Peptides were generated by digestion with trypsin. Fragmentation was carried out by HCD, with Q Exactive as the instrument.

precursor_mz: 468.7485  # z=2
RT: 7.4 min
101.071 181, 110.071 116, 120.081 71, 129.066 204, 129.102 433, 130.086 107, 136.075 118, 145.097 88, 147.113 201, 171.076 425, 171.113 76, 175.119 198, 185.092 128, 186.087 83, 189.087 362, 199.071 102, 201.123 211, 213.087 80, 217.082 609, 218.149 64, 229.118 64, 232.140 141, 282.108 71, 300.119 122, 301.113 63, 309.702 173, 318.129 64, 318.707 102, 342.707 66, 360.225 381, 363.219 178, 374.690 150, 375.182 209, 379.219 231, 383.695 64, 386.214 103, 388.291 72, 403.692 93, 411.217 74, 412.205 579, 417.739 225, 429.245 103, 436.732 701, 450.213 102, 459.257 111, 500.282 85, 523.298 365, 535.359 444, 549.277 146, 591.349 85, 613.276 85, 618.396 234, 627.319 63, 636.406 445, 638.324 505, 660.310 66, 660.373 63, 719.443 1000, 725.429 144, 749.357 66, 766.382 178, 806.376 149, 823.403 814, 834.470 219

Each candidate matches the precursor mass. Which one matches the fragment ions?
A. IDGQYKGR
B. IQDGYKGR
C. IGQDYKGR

C
Matching the b and y ions to the spectrum gives 6 for A, 5 for B and 9 for C.

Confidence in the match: 0.99
Annotation: 101.071: imm(Q), 136.075: imm(Y), 171.113: b2, 175.119: y1, 232.140: y2, 301.113: internal-GQD, 374.690: y6-H2O^2+, 375.182: y6-NH3^2+, 383.695: y6^2+, 403.692: y7-NH3^2+, 412.205: y7^2+, 523.298: y4, 638.324: y5, 749.357: y6-NH3, 766.382: y6, 806.376: y7-NH3, 823.403: y7